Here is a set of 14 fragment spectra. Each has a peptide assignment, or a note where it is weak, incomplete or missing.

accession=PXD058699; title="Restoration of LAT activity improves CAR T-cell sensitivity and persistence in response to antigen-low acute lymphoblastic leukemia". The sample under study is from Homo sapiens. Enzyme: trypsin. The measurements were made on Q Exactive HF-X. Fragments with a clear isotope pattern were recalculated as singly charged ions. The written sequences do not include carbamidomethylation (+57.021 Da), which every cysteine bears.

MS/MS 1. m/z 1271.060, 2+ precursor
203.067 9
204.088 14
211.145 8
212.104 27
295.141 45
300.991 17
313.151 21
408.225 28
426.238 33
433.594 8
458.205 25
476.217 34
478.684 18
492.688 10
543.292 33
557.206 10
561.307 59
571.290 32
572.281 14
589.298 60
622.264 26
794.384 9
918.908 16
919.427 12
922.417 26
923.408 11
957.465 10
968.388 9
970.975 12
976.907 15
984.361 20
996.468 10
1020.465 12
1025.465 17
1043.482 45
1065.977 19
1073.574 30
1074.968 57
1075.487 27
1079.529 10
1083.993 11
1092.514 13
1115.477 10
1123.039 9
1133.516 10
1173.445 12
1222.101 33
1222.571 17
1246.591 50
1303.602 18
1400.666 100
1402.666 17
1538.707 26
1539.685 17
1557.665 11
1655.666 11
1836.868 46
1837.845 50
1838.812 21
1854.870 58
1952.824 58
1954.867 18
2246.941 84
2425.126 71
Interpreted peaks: y5 at 622.264 | y9 at 922.417 | y11 +GL at 1092.514 | y13 +PG at 1246.591 | y14 +G at 1303.602 | y15 +P at 1400.666 | y20 at 1952.824 | y20^2 at 976.907 | b2 +LP at 211.145 | b4 +NT at 426.238 | b5 +Y at 589.298 | y20-98 at 1854.870 | b4-18 at 408.225 | b5-18 at 571.290 | b10-98 at 1043.482 | a5 at 561.307 | internal GPG at 212.104 | internal PNT-18 at 295.141 | internal PNT at 313.151 | internal PNTY at 476.217
First choice: LPNTYPNSSS[+79.9663]PGPGGLGGSVHYATM (tentative, 50%) or LPNTYPNSS[+79.9663]SPGPGGLGGSVHYATM (doubtful, 25%) or LPNTYPNS[+79.9663]SSPGPGGLGGSVHYATM (doubtful, 15%)
The peaks do not settle the modification site.

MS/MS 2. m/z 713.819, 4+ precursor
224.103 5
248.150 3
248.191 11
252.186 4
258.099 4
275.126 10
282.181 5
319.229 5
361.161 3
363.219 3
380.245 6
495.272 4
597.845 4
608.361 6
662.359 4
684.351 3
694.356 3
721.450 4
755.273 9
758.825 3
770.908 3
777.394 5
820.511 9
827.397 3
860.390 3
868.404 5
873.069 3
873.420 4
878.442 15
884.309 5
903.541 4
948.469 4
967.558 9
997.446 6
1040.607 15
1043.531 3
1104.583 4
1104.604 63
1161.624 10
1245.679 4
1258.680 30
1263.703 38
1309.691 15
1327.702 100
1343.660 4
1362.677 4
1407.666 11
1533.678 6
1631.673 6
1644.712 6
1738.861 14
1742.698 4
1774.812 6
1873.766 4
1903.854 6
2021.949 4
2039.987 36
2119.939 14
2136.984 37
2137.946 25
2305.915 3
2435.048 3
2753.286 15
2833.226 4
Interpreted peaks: y2 +PK[+4.0251] at 248.191 | y3 +A at 319.229 | y6 +DLD at 662.359 | y7 +D at 777.394 | y8 +T at 878.442 | y14^2 at 770.908 | b2 +HH at 275.126 | b6 at 755.273 | b7 +E at 884.309 | b19 at 2305.915 | y16-98 at 1738.861
First choice: HHYDSDEK[+4.0251]S[+79.9663]ETR[+6.0201]ENGVTDDLDAPK[+4.0251] (leaning, 70%) or HHYDSDEK[+4.0251]SET[+79.9663]R[+6.0201]ENGVTDDLDAPK[+4.0251] (doubtful, 15%)
The peaks do not settle the modification site.

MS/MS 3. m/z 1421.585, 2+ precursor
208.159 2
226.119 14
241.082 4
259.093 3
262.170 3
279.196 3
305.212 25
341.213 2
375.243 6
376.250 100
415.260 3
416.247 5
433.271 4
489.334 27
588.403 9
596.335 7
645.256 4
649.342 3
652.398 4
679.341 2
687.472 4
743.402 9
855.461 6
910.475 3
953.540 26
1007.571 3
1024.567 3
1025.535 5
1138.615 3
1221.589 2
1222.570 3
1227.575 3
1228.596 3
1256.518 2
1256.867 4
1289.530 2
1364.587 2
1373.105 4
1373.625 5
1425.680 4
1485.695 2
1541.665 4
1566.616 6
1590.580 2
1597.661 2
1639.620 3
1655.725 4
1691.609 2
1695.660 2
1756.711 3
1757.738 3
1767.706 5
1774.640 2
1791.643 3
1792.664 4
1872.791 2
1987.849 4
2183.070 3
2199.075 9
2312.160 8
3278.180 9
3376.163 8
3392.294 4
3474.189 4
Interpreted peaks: y2 +GK[+4.0251] at 208.159 | y3 +P at 305.212 | y4 +Q at 433.271 | y5 +Y at 596.335 | y6 +F at 743.402 | y8 +PL at 953.540 | y9 +A at 1024.567 | y10 +N at 1138.615 | y4-18 at 415.260 | y4-17 at 416.247 | b6-98 at 645.256 | b17-98 at 1791.643
First choice: S[+79.9663]VVDM[+15.9949]DLDDTDDGDDNAPLFYQPGK[+4.0251] (leaning, 65%) or SVVDM[+15.9949]DLDDT[+79.9663]DDGDDNAPLFYQPGK[+4.0251] (doubtful, 25%)
The peaks do not settle the modification site.

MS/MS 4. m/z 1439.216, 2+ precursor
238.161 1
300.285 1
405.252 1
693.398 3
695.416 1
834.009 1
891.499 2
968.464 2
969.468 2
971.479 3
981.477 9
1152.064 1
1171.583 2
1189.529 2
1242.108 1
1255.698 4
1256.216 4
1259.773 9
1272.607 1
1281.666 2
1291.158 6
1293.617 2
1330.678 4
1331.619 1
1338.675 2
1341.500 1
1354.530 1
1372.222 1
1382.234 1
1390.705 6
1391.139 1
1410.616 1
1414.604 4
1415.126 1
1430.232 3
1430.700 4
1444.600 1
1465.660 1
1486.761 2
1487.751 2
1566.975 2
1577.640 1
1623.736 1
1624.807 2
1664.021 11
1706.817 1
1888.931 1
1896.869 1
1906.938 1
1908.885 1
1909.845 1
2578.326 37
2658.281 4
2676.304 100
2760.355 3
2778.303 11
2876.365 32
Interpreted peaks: y2 +GR[+6.0201] at 238.161 | y7 at 693.398 | y9 +PT[+79.9663] at 971.479 | y11 +SL at 1171.583 | y24^2 at 1242.108 | y27 +TPP at 2778.303 | b17 at 1706.817 | b19 +SL at 1906.938 | y27-18 at 2760.355 | b19-18 at 1888.931 | precursor-18^2 at 1430.232 | precursor-17^2 at 1430.700
First choice: VTPPPGSGPQNQYGNVLSLPT[+79.9663]PTSGLGR[+6.0201] (doubtful, 35%) or VTPPPGSGPQNQYGNVLS[+79.9663]LPTPTSGLGR[+6.0201] (doubtful, 25%)
The peaks do not settle the modification site.

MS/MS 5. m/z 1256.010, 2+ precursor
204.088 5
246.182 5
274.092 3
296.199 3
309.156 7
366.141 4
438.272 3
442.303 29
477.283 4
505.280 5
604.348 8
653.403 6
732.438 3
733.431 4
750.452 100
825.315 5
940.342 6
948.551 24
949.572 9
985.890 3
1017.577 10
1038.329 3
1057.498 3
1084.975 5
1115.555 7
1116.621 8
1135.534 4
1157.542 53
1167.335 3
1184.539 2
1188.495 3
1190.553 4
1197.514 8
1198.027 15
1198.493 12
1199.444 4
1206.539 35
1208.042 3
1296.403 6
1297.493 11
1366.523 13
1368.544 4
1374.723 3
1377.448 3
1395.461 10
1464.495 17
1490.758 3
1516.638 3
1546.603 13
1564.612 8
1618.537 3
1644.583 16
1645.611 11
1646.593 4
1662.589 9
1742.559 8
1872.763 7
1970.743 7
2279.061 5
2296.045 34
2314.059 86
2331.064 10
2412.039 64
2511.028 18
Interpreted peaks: y2 +VK at 246.182 | y4 +PV at 442.303 | y6 +PN at 653.403 | y7 +P at 750.452 | y9 +PT at 948.551 | y10 +S[+79.9663] at 1115.555 | b9 at 1038.329 | b11 +EE at 1296.403 | b12 +V at 1395.461 | y7-17 at 733.431 | y10-98 at 1017.577 | y13-98 at 1374.723 | b8-98 at 825.315 | b9-98 at 940.342 | b12-98 at 1297.493 | b12-18 at 1377.448 | b13-98 at 1464.495 | b15-98 at 1662.589 | b15-18 at 1742.559 | b18-98 at 1970.743 | b18-98^2 at 985.890 | precursor-98^2 at 1206.539 | internal PVV at 296.199 | internal PPN at 309.156 | internal PPNPV at 505.280 | internal PPNPVV at 604.348
First choice: S[+79.9663]NSQSDSHDEEVS[+79.9663]PTPPNPVVK as its M+1 isotope (leaning, 75%) or SNS[+79.9663]QSDSHDEEVS[+79.9663]PTPPNPVVK as its M+1 isotope (doubtful, 10%)
The peaks do not settle the modification site.

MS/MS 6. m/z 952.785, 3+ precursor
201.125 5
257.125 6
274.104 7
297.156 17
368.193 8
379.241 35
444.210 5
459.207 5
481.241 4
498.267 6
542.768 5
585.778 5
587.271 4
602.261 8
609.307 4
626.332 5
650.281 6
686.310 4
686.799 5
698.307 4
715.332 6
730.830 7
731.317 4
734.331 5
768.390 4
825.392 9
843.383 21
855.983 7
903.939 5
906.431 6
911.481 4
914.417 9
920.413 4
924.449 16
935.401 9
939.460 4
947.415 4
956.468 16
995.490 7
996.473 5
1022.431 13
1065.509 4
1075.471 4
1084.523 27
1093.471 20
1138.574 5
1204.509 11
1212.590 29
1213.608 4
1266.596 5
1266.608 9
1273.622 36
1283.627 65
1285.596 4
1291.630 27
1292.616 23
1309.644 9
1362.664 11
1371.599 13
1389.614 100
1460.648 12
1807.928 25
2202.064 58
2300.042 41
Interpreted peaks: y3 +PTR[+6.0201] at 379.241 | y6 +SST[+79.9663] at 734.331 | y8 +SN at 935.401 | y9 +S at 1022.431 | y10 +A at 1093.471 | y13 +PAQ at 1389.614 | y14 +A at 1460.648 | y14^2 at 730.830 | b2 +IS at 201.125 | b4 +EE at 459.207 | b5 +Q at 587.271 | b6 +Q at 715.332 | b7 +Q at 843.383 | b8 +L at 956.468 | b9 +Q at 1084.523 | b10 +Q at 1212.590 | b11 +A at 1283.627 | y9-98 at 924.449 | y10-98 at 995.490 | y10-18 at 1075.471 | y11-17 at 1204.509 | y11-18^2 at 602.261 | y13-98 at 1291.630 | y13-18 at 1371.599 | y13-18^2 at 686.310 | y13-17^2 at 686.799 | y14-98 at 1362.664 | b6-17 at 698.307 | b8-17 at 939.460 | b11-17 at 1266.596 | internal QQ at 257.125 | internal PAQ at 297.156 | internal APAQ at 368.193 | internal QQQL at 498.267
First choice: ISEEQQQLQQALAPAQASSNSST[+79.9663]PTR[+6.0201] (tentative, 50%) or ISEEQQQLQQALAPAQASS[+79.9663]NSSTPTR[+6.0201] (doubtful, 15%) or ISEEQQQLQQALAPAQASSNS[+79.9663]STPTR[+6.0201] (doubtful, 15%) or ISEEQQQLQQALAPAQASSNSS[+79.9663]TPTR[+6.0201] (doubtful, 15%)
The peaks do not settle the modification site.

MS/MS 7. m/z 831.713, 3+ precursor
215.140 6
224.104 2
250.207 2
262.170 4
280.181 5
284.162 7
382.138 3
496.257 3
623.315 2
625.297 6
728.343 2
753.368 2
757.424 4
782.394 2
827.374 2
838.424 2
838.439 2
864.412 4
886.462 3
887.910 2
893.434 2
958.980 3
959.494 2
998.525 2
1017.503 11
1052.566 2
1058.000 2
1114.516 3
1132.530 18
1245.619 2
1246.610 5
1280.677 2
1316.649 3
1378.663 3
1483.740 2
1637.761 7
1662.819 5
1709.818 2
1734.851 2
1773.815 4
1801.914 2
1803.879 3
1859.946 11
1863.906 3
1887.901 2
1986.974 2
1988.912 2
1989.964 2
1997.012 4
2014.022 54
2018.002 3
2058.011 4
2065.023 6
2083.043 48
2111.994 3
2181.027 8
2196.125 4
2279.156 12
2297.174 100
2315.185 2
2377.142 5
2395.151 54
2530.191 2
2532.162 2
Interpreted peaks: y2 +EK[+4.0251] at 280.181 | y4 +SE at 496.257 | y5 +E at 625.297 | y6 +K[+4.0251] at 757.424 | y7 +E at 886.462 | y8 +M at 1017.503 | y9 +D at 1132.530 | y10 +L at 1245.619 | y10^2 at 623.315 | y11 +A at 1316.649 | y18 at 2111.994 | b2 +TL at 215.140 | b3 +S[+79.9663] at 382.138 | y2-18 at 262.170 | y9-18 at 1114.516 | y15-98^2 at 864.412 | y16-98 at 1859.946 | y17-98^2 at 958.980 | y18-98 at 2014.022 | y19-98 at 2181.027 | b3-98 at 284.162 | b13-98 at 1378.663
First choice: TLS[+79.9663]PGK[+4.0251]ENVS[+79.9663]ALDMEK[+4.0251]ESEEK[+4.0251] (confident, 98%)
Calculated monoisotopic mass: 2492.1184 Da
Share of listed intensity explained: 34%

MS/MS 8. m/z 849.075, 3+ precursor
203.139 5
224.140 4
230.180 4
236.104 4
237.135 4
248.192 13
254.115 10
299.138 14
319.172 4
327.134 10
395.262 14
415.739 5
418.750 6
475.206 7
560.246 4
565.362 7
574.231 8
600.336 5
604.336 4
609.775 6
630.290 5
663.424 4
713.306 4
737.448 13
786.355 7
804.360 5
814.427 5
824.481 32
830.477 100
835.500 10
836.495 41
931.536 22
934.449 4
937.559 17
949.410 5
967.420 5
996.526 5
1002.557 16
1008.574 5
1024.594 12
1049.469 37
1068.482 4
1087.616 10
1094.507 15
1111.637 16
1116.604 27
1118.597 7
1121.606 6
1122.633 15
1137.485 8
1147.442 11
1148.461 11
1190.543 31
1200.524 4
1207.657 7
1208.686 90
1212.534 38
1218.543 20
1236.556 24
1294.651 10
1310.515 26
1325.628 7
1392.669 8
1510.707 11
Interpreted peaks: y8 at 836.495 | y8^2 at 418.750 | y9 +T at 937.559 | y10 +A at 1008.574 | y11 +N at 1122.633 | b10 at 1147.442 | b10^2 at 574.231 | b11 +Y at 1310.515 | b9-98 at 934.449 | b10-98 at 1049.469 | b11-98 at 1212.534 | b12-98 at 1325.628 | b14-98 at 1510.707
First choice: LS[+79.9663]PVHSEMADYINATPSTLLGSR[+6.0201] (leaning, 70%) or LSPVHS[+79.9663]EMADYINATPSTLLGSR[+6.0201] (doubtful, 20%)
The peaks do not settle the modification site.

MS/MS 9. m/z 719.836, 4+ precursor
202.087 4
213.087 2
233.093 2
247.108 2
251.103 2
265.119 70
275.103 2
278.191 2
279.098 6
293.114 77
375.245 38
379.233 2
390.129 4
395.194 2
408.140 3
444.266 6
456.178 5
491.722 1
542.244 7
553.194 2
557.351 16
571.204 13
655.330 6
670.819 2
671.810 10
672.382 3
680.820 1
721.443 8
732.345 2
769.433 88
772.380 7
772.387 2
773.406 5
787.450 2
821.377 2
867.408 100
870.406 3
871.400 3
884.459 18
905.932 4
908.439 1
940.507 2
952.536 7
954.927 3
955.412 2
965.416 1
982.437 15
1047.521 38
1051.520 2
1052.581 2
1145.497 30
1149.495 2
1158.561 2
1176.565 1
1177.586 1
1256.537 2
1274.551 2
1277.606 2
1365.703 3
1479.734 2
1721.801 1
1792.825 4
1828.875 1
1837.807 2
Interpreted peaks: y2 +PR[+6.0201] at 278.191 | y8 at 952.536 | y11 +GST[+79.9663] at 1277.606 | y12^2 +W at 732.345 | y16 at 1837.807 | y17^2 +A at 954.927 | b6 at 772.380 | y12-98 at 1365.703 | y16-98^2 at 870.406 | y17-98^2 at 905.932
First choice: LMVHYQPVAGSDDWGST[+79.9663]PTEQGR[+6.0201]PR[+6.0201] (tentative, 60%) or LMVHYQPVAGSDDWGS[+79.9663]TPTEQGR[+6.0201]PR[+6.0201] (doubtful, 25%)
The peaks do not settle the modification site.

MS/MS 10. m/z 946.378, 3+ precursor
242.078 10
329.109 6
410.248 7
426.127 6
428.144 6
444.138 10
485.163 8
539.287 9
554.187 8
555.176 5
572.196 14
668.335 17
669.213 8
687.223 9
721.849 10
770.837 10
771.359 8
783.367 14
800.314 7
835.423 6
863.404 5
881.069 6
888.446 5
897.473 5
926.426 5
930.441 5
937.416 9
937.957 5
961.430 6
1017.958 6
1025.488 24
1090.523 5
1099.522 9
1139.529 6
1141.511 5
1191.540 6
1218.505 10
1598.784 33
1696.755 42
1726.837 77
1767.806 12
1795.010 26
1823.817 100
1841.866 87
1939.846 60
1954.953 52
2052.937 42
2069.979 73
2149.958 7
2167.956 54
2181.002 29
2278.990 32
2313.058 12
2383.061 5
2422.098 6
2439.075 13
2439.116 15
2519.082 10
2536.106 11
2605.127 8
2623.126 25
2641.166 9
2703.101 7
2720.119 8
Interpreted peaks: y4 at 410.248 | y5 +E at 539.287 | y6 +E at 668.335 | y7 +D at 783.367 | y9 +LE at 1025.488 | y13^2 at 770.837 | y15 +GV at 1696.755 | y16 +A at 1767.806 | y18 +DG at 1939.846 | y19 +L at 2052.937 | y20 +D at 2167.956 | y13-98^2 at 721.849 | y15-98 at 1598.784 | y16-98^2 at 835.423 | y17-98 at 1726.837 | y18-98 at 1841.866 | y18-18^2 at 961.430 | y19-98 at 1954.953 | y19-18^2 at 1017.958 | y20-98 at 2069.979 | y20-18 at 2149.958 | y21-17 at 2278.990 | y21-98^2 at 1099.522 | y22-98 at 2313.058 | b3-98 at 242.078 | b4-98 at 329.109 | b5-98 at 444.138 | b6-98 at 572.196 | b7-98 at 687.223 | b8-98 at 800.314
First choice: DS[+79.9663]GSDQDLDGAGVR[+6.0201]AS[+79.9663]DLEDEESAAR[+6.0201] (tentative, 50%) or DSGS[+79.9663]DQDLDGAGVR[+6.0201]AS[+79.9663]DLEDEESAAR[+6.0201] (tentative, 45%)
The peaks do not settle the modification site.

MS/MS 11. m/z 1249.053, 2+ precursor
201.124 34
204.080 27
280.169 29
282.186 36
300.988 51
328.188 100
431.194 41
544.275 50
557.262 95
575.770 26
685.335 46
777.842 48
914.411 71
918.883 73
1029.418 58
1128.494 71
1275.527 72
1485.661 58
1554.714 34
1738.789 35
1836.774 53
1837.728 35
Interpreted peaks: y7 at 685.335 | y9 +ND at 914.411 | y10 +D at 1029.418 | y11 +V at 1128.494 | y12 +M[+15.9949] at 1275.527 | y14 +PI at 1485.661 | y17 +PSS[+79.9663] at 1836.774 | y17^2 at 918.883 | b3 +VDL at 328.188 | y15-98 at 1554.714 | y15-98^2 at 777.842 | y17-98 at 1738.789
First choice: VDLVSFPSS[+79.9663]PIM[+15.9949]VDNDSSGTSDK[+4.0251] (fairly confident, 85%)
Calculated monoisotopic mass: 2496.0917 Da
Share of listed intensity explained: 63%

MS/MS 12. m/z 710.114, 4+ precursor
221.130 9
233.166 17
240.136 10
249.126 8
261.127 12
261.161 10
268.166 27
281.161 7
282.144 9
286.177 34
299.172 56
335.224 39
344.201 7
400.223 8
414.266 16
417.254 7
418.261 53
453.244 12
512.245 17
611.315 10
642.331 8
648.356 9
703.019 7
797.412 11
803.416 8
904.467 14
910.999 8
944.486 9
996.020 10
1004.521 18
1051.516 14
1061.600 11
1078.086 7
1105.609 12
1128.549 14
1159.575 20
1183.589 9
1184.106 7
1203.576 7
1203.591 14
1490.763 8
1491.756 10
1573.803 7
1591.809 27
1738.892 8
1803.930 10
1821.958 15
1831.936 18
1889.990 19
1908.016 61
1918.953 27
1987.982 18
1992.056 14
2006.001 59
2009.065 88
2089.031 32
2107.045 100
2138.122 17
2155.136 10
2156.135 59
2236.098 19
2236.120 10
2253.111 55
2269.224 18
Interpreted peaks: y3 +PSK[+4.0251] at 335.224 | y5 +K[+4.0251]T[+79.9663] at 648.356 | y10 at 1203.591 | y16 at 1831.936 | y16^3 at 611.315 | y17 +S at 1918.953 | y18 +S at 2006.001 | y19 +T at 2107.045 | y19^3 at 703.019 | y21^2 +LF at 1184.106 | b3 +NAL at 299.172 | b4 +T at 400.223 | y4-98 at 418.261 | y10-98 at 1105.609 | y17-98^2 at 910.999 | y18-98 at 1908.016 | y18-18 at 1987.982 | y19-98 at 2009.065 | y19-18 at 2089.031 | y20-98 at 2156.135 | y20-18 at 2236.098 | y21-98 at 2269.224 | b3-18 at 281.161 | b3-17 at 282.144 | b5-18 at 453.244 | internal FT-28 at 221.130 | internal LF-28 at 233.166 | internal FT at 249.126 | internal LF at 261.161 | internal ALT-18 at 268.166 | internal ALT at 286.177
First choice: NALTALFTSSGR[+6.0201]PPSQPNTQDK[+4.0251]T[+79.9663]PSK[+4.0251] (fairly confident, 90%)
Calculated monoisotopic mass: 2836.4303 Da
Share of listed intensity explained: 66%

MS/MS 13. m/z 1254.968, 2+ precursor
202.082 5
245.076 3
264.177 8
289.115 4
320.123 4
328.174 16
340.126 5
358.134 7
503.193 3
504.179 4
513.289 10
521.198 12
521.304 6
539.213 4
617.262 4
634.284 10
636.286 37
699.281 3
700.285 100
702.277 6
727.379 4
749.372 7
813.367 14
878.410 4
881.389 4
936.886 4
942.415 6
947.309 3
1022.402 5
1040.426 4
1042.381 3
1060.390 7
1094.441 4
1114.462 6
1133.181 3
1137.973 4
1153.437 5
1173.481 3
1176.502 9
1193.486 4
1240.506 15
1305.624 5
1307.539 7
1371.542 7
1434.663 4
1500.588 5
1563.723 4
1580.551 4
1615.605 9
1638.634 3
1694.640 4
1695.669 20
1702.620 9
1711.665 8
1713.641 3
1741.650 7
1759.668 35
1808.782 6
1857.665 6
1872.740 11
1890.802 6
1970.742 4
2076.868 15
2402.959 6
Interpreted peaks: y2 +M[+15.9949]R[+6.0201] at 328.174 | y5 +PCD at 700.285 | y6 +L at 813.367 | y7 +E at 942.415 | y9 +GD at 1114.462 | y16 at 1857.665 | y17 +L at 1970.742 | b2 +SN at 202.082 | b3 +S at 289.115 | b5 +SY at 539.213 | b10 at 1040.426 | y2-64 at 264.177 | y5-64 at 636.286 | y6-64 at 749.372 | y7-64 at 878.410 | y11-98 at 1240.506 | y12-98 at 1371.542 | y13-98 at 1500.588 | y13-18 at 1580.551 | y14-98 at 1615.605 | y15-98 at 1702.620 | y16-98 at 1759.668 | y17-98 at 1872.740 | y17-98^2 at 936.886 | b4-18 at 358.134 | b5-18 at 521.198 | b6-18 at 634.284 | b10-18 at 1022.402 | b11-18 at 1153.437 | b17-98 at 1711.665 | internal DE at 245.076
First choice: SNSSYLGSDEMGS[+79.9663]GDELPCDM[+15.9949]R[+6.0201] (confident, 99%)
Calculated monoisotopic mass: 2507.9224 Da
Share of listed intensity explained: 67%

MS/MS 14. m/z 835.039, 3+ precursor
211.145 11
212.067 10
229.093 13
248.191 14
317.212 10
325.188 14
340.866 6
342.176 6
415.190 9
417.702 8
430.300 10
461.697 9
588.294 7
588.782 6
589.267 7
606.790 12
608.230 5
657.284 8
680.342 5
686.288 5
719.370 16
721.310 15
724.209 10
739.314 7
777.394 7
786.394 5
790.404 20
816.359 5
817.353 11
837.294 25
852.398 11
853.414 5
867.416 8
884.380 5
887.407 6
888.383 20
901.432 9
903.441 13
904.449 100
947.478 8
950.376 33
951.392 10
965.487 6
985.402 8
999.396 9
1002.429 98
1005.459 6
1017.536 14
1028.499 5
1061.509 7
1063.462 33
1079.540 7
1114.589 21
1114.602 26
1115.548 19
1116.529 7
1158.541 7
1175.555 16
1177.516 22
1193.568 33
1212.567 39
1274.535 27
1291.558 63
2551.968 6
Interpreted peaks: y2 +PK[+4.0251] at 248.191 | y3 +S[+79.9663] at 415.190 | y6 +CEL at 817.353 | y7 +A at 888.383 | y8 +N at 1002.429 | y10 +PI at 1212.567 | y10^2 at 606.790 | b6 at 724.209 | b7 +I at 837.294 | b8 +L at 950.376 | b9 +I at 1063.462 | b10 +N at 1177.516 | b10^2 at 589.267 | b11 +N at 1291.558 | y3-98 at 317.212 | y4-98 at 430.300 | y6-98 at 719.370 | y7-98 at 790.404 | y8-98 at 904.449 | y8-17 at 985.402 | y9-98 at 1017.536 | y10-98 at 1114.589 | b7-98 at 739.314 | b8-98 at 852.398 | b9-98 at 965.487 | b10-98 at 1079.540 | b11-98 at 1193.568 | b11-17 at 1274.535 | b12-17^2 at 686.288 | internal PI at 211.145 | internal NN at 229.093 | internal NPI at 325.188 | internal INN at 342.176
First choice: TSS[+79.9663]ACHILINNPINACELS[+79.9663]PK[+4.0251] (doubtful, 35%) or TS[+79.9663]SACHILINNPINACELS[+79.9663]PK[+4.0251] (doubtful, 35%) or T[+79.9663]SSACHILINNPINACELS[+79.9663]PK[+4.0251] (doubtful, 25%)
The peaks do not settle the modification site.